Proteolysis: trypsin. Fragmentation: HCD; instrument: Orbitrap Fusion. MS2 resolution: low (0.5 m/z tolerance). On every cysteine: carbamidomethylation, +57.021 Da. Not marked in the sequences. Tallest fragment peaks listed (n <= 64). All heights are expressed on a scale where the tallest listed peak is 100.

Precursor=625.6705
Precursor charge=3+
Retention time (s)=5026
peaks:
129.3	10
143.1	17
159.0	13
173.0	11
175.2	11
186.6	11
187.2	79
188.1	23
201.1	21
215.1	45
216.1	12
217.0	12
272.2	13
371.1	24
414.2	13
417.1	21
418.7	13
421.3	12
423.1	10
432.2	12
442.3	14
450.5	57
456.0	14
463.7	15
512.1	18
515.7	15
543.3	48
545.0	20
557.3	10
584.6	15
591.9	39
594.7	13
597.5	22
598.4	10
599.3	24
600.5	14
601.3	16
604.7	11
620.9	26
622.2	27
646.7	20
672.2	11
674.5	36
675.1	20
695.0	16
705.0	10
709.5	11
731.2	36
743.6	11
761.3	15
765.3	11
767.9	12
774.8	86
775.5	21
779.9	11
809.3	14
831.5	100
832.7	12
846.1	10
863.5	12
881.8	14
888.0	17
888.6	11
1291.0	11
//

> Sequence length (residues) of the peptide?
17 residues in total.

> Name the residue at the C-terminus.
The residue is arginine (R).

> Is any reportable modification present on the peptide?
No.

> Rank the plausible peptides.
TLLSLFDADLSGRDVPR (prob. 99%)

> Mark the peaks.
y1 at 175.2; a2 at 187.2; b2 at 215.1; y2 at 272.2; y3 at 371.1; y8(2+) at 450.5; y10(2+) at 543.3; y16(3+) or y11-H2O(2+) at 591.9; y12(2+) at 674.5; b6 at 675.1; y13(2+) at 731.2; y14(2+) at 774.8

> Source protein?
HAD-IA family hydrolase (KEC54_00195, A0AAX3WF50), residues 135 to 151.

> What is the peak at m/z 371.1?
The signal at m/z 371.1 corresponds to y3, namely the last 3 residues (VPR), charge 1+.